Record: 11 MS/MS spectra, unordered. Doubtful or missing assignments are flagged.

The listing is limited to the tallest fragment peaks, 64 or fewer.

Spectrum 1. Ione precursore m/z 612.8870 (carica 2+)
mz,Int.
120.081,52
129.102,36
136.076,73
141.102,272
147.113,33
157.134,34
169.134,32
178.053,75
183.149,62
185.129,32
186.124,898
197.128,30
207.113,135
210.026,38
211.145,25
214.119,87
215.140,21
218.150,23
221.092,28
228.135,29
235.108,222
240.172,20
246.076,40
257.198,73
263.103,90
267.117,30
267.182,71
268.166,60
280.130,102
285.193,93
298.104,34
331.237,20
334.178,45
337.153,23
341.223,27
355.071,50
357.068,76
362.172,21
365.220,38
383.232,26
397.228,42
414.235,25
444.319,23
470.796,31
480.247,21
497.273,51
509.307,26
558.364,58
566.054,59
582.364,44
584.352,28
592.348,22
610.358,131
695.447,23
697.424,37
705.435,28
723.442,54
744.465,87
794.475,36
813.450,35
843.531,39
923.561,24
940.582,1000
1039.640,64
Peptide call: [+57.0215]-KVPVSVNLLAK
Certainty: probable, 90%
Other candidates: none
Modifications: carbamidomethylation on the N-terminus; Cleavages seen: 9 of 10; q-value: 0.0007
Ion assignments:
- 129.102: y1-H2O
- 147.113: y1
- 157.134: internal LA-CO
- 169.134: internal VP-CO
- 185.129: internal LA
- 186.124: b1
- 197.128: internal VP
- 214.119: internal VN
- 218.150: y2
- 228.135: internal NL
- 257.198: a2
- 267.182: b2-H2O
- 268.166: b2-NH3
- 285.193: b2
- 331.237: y3
- 365.220: b3-NH3
- 383.232: internal VPVS
- 414.235: internal SVNL
- 444.319: y4
- 470.796: y9^2
- 497.273: internal PVSVN
- 558.364: y5
- 610.358: internal PVSVNL
- 744.465: y7
- 843.531: y8
- 923.561: y9-NH3
- 940.582: y9
- 1039.640: y10

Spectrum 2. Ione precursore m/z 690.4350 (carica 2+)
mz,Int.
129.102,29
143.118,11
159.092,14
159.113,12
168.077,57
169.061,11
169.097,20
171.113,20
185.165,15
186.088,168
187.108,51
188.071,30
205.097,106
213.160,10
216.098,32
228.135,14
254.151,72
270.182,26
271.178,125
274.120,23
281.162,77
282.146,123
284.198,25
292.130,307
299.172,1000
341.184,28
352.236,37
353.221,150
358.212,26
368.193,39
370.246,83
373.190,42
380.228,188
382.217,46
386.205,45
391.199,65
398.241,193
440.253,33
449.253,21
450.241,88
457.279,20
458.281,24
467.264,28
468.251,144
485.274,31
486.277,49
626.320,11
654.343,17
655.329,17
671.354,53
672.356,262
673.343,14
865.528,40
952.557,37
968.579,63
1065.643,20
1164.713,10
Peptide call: none found

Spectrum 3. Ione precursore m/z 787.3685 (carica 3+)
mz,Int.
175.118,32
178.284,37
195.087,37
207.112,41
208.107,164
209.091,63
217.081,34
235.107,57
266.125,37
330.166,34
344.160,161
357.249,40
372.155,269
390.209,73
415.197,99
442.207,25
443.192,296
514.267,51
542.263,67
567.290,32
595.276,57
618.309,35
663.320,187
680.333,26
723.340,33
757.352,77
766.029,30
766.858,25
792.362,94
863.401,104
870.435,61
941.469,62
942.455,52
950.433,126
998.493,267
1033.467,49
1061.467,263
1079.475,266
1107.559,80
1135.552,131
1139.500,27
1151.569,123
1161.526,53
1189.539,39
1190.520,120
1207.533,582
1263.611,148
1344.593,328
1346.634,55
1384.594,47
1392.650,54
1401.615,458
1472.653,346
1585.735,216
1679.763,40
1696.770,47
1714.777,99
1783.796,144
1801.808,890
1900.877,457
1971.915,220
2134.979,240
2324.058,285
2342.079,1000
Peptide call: QPYAVSELAGHQT[+27.9949]SAESWGTGR
Certainty: probable, 90%
Other candidates: none
Modifications: formylation on T13; Cleavages seen: 17 of 21; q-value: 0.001
Ion assignments:
- 175.118: y1
- 195.087: internal GH
- 207.112: internal YA-CO
- 208.107: b2-H2O
- 209.091: b2-NH3
- 217.081: internal SE
- 235.107: internal YA
- 266.125: internal HQ
- 330.166: internal SEL
- 372.155: b3-NH3
- 390.209: y4
- 442.207: b4-H2O
- 443.192: b4-NH3
- 542.263: b5-NH3
- 663.320: y6
- 757.352: b7-H2O
- 792.362: y7
- 863.401: y8
- 870.435: b8-H2O
- 941.469: b9-H2O
- 942.455: b9-NH3
- 950.433: y9
- 998.493: b10-H2O
- 1061.467: y10-H2O
- 1079.475: y10
- 1135.552: b11-H2O
- 1207.533: y11
- 1263.611: b12-H2O
- 1344.593: y12
- 1384.594: y13-NH3
- 1392.650: b13-H2O
- 1401.615: y13
- 1472.653: y14
- 1585.735: y15
- 1679.763: b16-H2O
- 1696.770: y16-H2O
- 1714.777: y16
- 1783.796: y17-H2O
- 1801.808: y17
- 1900.877: y18
- 1971.915: y19
- 2134.979: y20

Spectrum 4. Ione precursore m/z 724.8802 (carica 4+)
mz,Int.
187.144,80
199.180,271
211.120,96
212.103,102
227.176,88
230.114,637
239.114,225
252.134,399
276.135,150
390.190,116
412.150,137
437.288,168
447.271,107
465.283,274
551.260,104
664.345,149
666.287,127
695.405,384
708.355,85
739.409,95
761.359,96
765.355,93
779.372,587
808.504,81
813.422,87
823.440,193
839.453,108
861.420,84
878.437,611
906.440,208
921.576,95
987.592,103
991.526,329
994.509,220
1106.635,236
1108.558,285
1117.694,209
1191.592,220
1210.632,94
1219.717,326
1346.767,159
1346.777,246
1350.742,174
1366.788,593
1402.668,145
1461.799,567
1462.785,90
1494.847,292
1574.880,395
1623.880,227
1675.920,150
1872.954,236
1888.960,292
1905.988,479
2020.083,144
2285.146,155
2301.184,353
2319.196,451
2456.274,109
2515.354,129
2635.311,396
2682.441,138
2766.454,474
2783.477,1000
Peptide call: LGEHNIN[-17.0265]VLEGNEQFIDAANIIKHPK
Certainty: outside chance, 25%
Other candidates: LGEHNINVLEGN[-17.0265]EQFIDAANIIKHPK [outside chance, 15%]
Ion assignments (best match):
- 276.135: b5^2
- 551.260: b5
- 664.345: b6
- 739.409: y13-NH3^2
- 761.359: b7
- 1106.635: y10
- 1219.717: y11
- 1366.788: y12
- 1402.668: b13
- 1494.847: y13
- 1623.880: y14
- 1905.988: y17-H2O
- 2635.311: b24-H2O

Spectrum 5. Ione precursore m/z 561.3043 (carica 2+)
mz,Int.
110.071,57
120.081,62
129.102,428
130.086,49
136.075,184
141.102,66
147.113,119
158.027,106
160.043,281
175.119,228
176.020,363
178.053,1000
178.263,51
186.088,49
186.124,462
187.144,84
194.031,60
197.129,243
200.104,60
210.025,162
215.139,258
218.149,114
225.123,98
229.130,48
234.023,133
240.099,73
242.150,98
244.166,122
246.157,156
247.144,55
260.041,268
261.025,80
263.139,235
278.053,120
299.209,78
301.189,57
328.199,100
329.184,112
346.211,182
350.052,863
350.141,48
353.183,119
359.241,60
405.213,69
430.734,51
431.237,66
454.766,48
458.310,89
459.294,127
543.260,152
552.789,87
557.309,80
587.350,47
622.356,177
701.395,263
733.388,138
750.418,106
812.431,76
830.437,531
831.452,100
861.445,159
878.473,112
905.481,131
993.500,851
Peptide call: ELQQYIQAK selected as M+1
Certainty: secure, 99%
Other candidates: none
Modifications: none; Cleavages seen: 7 of 8; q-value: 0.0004
Ion assignments:
- 129.102: y1-H2O
- 130.086: y1-NH3
- 136.075: immonium Y
- 147.113: y1
- 215.139: a2
- 218.149: y2
- 225.123: b2-H2O
- 328.199: y3-H2O
- 329.184: y3-NH3
- 346.211: y3
- 353.183: b3-H2O
- 459.294: y4
- 622.356: y5
- 733.388: y6-NH3
- 750.418: y6
- 861.445: y7-NH3
- 878.473: y7

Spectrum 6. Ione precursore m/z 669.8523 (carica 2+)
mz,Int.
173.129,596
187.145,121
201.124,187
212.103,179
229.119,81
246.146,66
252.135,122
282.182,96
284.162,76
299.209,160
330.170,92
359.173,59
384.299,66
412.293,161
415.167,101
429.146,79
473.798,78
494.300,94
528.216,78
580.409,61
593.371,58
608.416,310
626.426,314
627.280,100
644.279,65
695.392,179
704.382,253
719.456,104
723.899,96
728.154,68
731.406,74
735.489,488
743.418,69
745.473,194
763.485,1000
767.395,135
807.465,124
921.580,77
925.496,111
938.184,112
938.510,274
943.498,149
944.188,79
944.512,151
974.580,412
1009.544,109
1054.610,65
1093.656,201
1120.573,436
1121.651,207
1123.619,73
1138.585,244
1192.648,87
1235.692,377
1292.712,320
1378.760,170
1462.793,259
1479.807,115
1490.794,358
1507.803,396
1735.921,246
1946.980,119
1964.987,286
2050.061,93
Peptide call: TVT[+27.9949]AMDVVYALK
Certainty: probable, 90%
Other candidates: none
Modifications: formylation on T3; Cleavages seen: 6 of 11; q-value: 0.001
Ion assignments:
- 173.129: a2
- 201.124: b2
- 330.170: b3
- 494.300: y4
- 593.371: y5
- 807.465: y7
- 938.510: y8
- 1009.544: y9
- 1120.573: y10-H2O
- 1138.585: y10

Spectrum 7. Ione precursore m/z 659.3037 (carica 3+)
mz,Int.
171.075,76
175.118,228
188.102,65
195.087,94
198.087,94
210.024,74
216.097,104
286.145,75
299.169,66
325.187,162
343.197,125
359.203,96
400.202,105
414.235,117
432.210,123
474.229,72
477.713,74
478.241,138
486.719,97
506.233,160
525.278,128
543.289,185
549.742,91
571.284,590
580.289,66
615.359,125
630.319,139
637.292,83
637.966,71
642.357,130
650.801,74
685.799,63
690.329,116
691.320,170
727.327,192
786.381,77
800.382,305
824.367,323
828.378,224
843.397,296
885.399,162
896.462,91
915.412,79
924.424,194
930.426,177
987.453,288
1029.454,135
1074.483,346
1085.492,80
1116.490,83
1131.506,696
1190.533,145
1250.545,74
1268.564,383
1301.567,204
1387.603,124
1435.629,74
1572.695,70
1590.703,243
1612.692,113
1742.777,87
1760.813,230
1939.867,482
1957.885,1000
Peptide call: QSLGHGQHGSGSGQSPS[+27.9949]PSR
Certainty: favoured, 80%
Other candidates: none
Ion assignments:
- 175.118: y1
- 188.102: a2
- 195.087: internal GH
- 198.087: b2-H2O
- 216.097: b2
- 286.145: y5^2
- 359.203: y3
- 474.229: y4
- 486.719: b10-NH3^2
- 506.233: b5-NH3
- 571.284: y5
- 580.289: b6
- 650.801: b14-H2O^2
- 690.329: b7-H2O
- 691.320: b7-NH3
- 727.327: y15^2
- 786.381: y7
- 824.367: y17^2
- 828.378: b8-NH3
- 843.397: y8
- 885.399: b9-NH3
- 915.412: y19-H2O^2
- 924.424: y19^2
- 930.426: y9
- 987.453: y10
- 1029.454: b11-NH3
- 1074.483: y11
- 1116.490: b12-NH3
- 1131.506: y12
- 1190.533: b13
- 1250.545: y13-H2O
- 1268.564: y13
- 1301.567: b14-NH3
- 1387.603: b15-H2O
- 1435.629: y15-H2O
- 1572.695: y16-H2O
- 1590.703: y16
- 1742.777: y18-H2O
- 1760.813: y18

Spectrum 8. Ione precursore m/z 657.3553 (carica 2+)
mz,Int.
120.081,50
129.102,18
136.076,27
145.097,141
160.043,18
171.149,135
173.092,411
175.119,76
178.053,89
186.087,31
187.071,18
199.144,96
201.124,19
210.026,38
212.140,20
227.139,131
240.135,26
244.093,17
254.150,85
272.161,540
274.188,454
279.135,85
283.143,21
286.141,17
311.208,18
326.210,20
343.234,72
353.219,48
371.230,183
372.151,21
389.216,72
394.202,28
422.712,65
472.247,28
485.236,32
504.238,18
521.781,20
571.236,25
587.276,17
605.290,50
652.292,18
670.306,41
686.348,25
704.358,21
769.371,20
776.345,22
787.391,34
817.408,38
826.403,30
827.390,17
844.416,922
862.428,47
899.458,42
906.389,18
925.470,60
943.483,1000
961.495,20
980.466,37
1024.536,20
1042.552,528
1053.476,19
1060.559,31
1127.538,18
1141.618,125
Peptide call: TAVVVGT[-18.0106]VTDDVR
Certainty: probable, 90%
Other candidates: none
Modifications: dehydration on T7; Cleavages seen: 11 of 12; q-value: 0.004
Ion assignments:
- 145.097: a2
- 171.149: internal VV-CO
- 173.092: b2
- 175.119: y1
- 199.144: internal VV
- 201.124: internal VT
- 240.135: internal VGT[-18.0106]
- 254.150: b3-H2O
- 272.161: b3
- 274.188: y2
- 343.234: a4
- 353.219: b4-H2O
- 371.230: b4
- 389.216: y3
- 394.202: y7^2
- 422.712: y8^2
- 472.247: y9^2
- 504.238: y4
- 521.781: y10^2
- 587.276: y5-H2O
- 605.290: y5
- 686.348: y6-H2O
- 704.358: y6
- 787.391: y7
- 826.403: y8-H2O
- 827.390: y8-NH3
- 844.416: y8
- 925.470: y9-H2O
- 943.483: y9
- 1024.536: y10-H2O
- 1042.552: y10
- 1141.618: y11

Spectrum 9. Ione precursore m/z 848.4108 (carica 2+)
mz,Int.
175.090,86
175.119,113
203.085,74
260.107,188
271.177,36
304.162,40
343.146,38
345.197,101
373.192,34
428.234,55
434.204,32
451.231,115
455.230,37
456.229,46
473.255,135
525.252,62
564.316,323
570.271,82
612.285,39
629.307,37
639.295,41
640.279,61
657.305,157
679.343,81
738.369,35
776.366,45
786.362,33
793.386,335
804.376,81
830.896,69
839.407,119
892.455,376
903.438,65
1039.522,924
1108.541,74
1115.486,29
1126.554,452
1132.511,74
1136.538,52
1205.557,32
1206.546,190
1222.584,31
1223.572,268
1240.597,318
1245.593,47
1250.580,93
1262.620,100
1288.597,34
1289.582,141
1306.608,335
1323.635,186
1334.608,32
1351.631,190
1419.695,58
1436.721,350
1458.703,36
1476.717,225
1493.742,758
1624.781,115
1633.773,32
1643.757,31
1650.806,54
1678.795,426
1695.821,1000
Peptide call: AT[-18.0106]GIMNSFVNDIFER
Certainty: favoured, 75%
Other candidates: none
Ion assignments:
- 175.119: y1
- 304.162: y2
- 428.234: a5
- 434.204: y3-NH3
- 451.231: y3
- 456.229: b5
- 564.316: y4
- 570.271: b6
- 612.285: y10-NH3^2
- 629.307: a7
- 639.295: b7-H2O
- 640.279: b7-NH3
- 657.305: b7
- 679.343: y5
- 776.366: y6-NH3
- 786.362: b8-H2O
- 793.386: y6
- 804.376: b8
- 839.407: precursor-H2O^2
- 892.455: y7
- 903.438: b9
- 1039.522: y8
- 1108.541: y9-H2O
- 1115.486: b11-NH3
- 1126.554: y9
- 1132.511: b11
- 1222.584: y10-H2O
- 1223.572: y10-NH3
- 1240.597: y10
- 1245.593: b12
- 1624.781: y14
- 1695.821: precursor

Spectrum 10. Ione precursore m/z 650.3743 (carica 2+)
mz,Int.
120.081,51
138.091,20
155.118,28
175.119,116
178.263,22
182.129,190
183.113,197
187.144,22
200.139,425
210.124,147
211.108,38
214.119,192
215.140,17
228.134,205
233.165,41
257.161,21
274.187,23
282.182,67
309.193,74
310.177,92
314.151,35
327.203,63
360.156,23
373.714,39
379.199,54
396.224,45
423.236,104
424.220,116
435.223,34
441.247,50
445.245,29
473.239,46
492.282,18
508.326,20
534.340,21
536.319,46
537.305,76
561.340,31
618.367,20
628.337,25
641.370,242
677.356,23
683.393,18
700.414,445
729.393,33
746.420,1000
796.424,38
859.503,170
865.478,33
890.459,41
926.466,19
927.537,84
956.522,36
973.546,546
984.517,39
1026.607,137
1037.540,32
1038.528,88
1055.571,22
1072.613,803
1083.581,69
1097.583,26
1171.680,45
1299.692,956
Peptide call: QVVNIPS[+27.9949]FIVR
Certainty: probable, 90%
Other candidates: none
Modifications: formylation on S7; Cleavages seen: 8 of 10; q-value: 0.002
Ion assignments:
- 120.081: immonium F
- 175.119: y1
- 200.139: a2
- 210.124: b2-H2O
- 211.108: b2-NH3
- 214.119: internal VN
- 228.134: b2
- 257.161: y2-NH3
- 274.187: y2
- 309.193: b3-H2O
- 310.177: b3-NH3
- 327.203: b3
- 360.156: internal PS[+27.9949]F
- 373.714: y6^2
- 423.236: b4-H2O
- 424.220: b4-NH3
- 441.247: b4
- 473.239: internal IPS[+27.9949]F
- 534.340: y4
- 536.319: b5-H2O
- 537.305: b5-NH3
- 641.370: precursor-H2O^2
- 729.393: y6-NH3
- 746.420: y6
- 859.503: y7
- 956.522: y8-NH3
- 973.546: y8
- 1072.613: y9
- 1171.680: y10

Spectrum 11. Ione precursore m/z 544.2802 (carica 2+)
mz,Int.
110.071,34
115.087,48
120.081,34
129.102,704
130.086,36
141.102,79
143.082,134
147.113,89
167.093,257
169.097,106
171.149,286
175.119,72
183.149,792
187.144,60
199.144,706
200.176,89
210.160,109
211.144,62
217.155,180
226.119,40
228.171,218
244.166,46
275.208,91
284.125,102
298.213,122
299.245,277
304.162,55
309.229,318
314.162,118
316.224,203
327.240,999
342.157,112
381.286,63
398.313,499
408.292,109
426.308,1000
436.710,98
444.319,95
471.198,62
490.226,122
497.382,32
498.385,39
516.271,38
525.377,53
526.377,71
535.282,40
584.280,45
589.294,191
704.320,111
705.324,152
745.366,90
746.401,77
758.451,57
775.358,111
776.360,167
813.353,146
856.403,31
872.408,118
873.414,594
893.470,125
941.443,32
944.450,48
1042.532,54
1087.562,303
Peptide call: [+57.0215]-HFELGGDKK
Certainty: outside chance, 20%
Other candidates: H[+57.0215]FELGGDKK [outside chance, 20%]
Ion assignments (best match):
- 110.071: immonium H
- 120.081: immonium F
- 129.102: y1-H2O
- 130.086: y1-NH3
- 147.113: y1
- 167.093: a1
- 275.208: y2
- 314.162: a2
- 342.157: b2
- 471.198: b3
- 535.282: precursor-H2O^2
- 584.280: b4
- 746.401: y7
- 813.353: b7
- 893.470: y8
- 941.443: b8

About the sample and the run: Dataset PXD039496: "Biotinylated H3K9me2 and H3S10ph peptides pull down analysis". Organism(s): Mus musculus. The proteins had been digested by trypsin. Instrument for these spectra: Orbitrap Fusion Lumos. Charge deconvolution was applied to those fragments whose charge was readable.